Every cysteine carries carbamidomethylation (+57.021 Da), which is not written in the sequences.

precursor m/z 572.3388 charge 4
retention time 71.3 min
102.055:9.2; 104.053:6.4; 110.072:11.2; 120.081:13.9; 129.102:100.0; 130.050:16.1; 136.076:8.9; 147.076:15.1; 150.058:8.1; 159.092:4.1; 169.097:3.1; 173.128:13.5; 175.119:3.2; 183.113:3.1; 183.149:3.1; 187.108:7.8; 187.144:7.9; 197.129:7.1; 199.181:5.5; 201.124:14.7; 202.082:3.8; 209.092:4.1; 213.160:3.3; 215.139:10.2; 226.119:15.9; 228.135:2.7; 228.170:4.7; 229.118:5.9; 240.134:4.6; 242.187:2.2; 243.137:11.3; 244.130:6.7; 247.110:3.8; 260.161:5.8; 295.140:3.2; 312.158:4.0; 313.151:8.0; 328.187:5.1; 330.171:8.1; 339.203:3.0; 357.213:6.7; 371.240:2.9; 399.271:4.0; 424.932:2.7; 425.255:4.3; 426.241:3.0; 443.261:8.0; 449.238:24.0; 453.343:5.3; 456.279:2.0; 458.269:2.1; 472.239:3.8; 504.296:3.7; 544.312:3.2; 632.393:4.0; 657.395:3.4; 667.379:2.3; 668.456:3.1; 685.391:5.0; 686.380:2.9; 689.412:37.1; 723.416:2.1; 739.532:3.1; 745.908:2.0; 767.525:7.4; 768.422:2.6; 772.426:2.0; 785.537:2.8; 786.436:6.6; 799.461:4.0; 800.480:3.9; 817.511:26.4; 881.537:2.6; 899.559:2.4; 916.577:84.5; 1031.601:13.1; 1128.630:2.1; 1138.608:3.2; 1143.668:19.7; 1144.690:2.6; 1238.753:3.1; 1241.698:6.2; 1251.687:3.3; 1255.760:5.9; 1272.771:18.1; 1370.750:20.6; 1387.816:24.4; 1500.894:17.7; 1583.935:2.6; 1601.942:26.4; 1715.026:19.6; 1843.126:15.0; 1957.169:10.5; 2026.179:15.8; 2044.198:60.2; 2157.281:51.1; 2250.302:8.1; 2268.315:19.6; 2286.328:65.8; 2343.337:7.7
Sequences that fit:
- [Acetyl]-SLSNKLTLDKLDVKGKRVVM: very high
Modified residues: acetylation on the N-terminus
Mass error: +5.2 ppm
Matched intensity: 64%
Cleavages seen: 17 of 19
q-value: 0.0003
From protein: Phosphoglycerate kinase 1 (Pgk1, P09411)
Position in protein: 2-21
Organism: Mus musculus
Fragment assignments: 150.058 (y1), 504.296 (y4), 632.393 (y5), 689.412 (y6), 817.511 (y7), 916.577 (y8), 1031.601 (y9), 1144.690 (y10), 424.932 (y11^3+), 1387.816 (y12), 1500.894 (y13), 1601.942 (y14), 1715.026 (y15), 1843.126 (y16), 1957.169 (y17), 2044.198 (y18), 2157.281 (y19), 130.050 (b1), 243.137 (b2), 685.391 (b6), 786.436 (b7), 1370.750 (b12), 799.461 (b14^2+), 800.480 (y7-17), 899.559 (y8-17), 1255.760 (y11-17), 1583.935 (y14-18), 2026.179 (y18-18), 312.158 (b3-18), 667.379 (b6-18), 768.422 (b7-18), 102.055 (a1), 215.139 (a2), 657.395 (a6), 1143.668 (p^2+), 2286.328 (p), 173.128 (internal LS-28), 183.113 (internal LS-18), 201.124 (internal LS), 202.082 (internal SN), 228.170 (internal VK), 229.118 (internal LD), 242.187 (internal KL), 244.130 (internal DK), 328.187 (internal LDV), 357.213 (internal LDK), 443.261 (internal LSNK), 456.279 (internal KLDV), 472.239 (internal DKLD), 104.053 (immonium M)

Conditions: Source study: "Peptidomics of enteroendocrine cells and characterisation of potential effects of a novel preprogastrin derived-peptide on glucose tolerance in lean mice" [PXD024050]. The specimen is from Mus musculus. FACS-sorted cells or tissue homogenised in 6 M guanidine HCl, 80% acetonitrile precipitation, HLB µElution SPE, reduction and alkylation; nano-flow LC-MS/MS on Q Exactive Plus, data-dependent acquisition, PEAKS identification. The peptides under study were measured in the absence of a protease digestion step.